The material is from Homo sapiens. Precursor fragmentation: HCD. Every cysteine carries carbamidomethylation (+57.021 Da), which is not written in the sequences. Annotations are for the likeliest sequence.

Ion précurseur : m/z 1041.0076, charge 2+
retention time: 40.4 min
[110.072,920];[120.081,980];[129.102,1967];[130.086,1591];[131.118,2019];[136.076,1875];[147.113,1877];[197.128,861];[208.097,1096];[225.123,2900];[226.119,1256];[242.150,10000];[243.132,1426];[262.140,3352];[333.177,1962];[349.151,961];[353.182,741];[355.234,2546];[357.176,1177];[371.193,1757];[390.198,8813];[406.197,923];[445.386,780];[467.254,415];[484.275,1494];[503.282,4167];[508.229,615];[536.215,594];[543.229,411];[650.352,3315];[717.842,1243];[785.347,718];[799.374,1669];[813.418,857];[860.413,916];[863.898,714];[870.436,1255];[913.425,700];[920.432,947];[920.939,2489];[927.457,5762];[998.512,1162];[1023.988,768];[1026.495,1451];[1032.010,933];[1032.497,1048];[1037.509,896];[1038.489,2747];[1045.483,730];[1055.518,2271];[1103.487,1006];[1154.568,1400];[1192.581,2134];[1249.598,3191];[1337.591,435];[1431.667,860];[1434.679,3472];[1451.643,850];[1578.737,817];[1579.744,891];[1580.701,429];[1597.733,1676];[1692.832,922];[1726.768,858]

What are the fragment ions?
147.113 y1 +K, 262.140 y2 +N[+0.9840], 333.177 y3 +A, 390.198 y4 +G, 503.282 y5 +L, 650.352 y6 +F, 813.418 y7 +Y, 870.436 y8 +G, 927.457 y9 +G, 1055.518 y10 +Q, 1192.581 y11 +H, 1249.598 y12 +G, 1434.679 y14 +GQ, 717.842 y14 2+, 1597.733 y15 +Y, 799.374 y15 2+, 1726.768 y16 +E, 863.898 y16 2+, 920.432 y17 2+ +L, 242.150 b2 +LQ, 355.234 b3 +L, 484.275 b4 +E, 1026.495 b9, 1154.568 b10 +Q, 1431.667 b13 +GGY, 1578.737 b14 +F, 129.102 y1-H2O, 130.086 y1-NH3, 1038.489 y10-NH3, 1580.701 y15-NH3, 225.123 b2-NH3, 467.254 b4-NH3, 998.512 a9, 1032.010 parent-H2O 2+, 1032.497 parent-NH3 2+, 243.132 internal-LE, 349.151 internal-YGQ, 353.182 internal-QLE-H2O, 357.176 internal-LGAN[+0.9840], 371.193 internal-QLE, 406.197 internal-LEY, 110.072 imm. H, 120.081 imm. F, 136.076 imm. Y, 1579.744 b14 iso1

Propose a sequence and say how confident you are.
{"LQLEYGQGHQGGYFLGAN[+0.9840]K": 0.99}

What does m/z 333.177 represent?
m/z 333.177: y3, the last 3 residues (ANK), charge 1+.

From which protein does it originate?
Mitogen-activated protein kinase kinase kinase kinase 3 (MAP4K3, Q8IVH8), residues 375 to 393.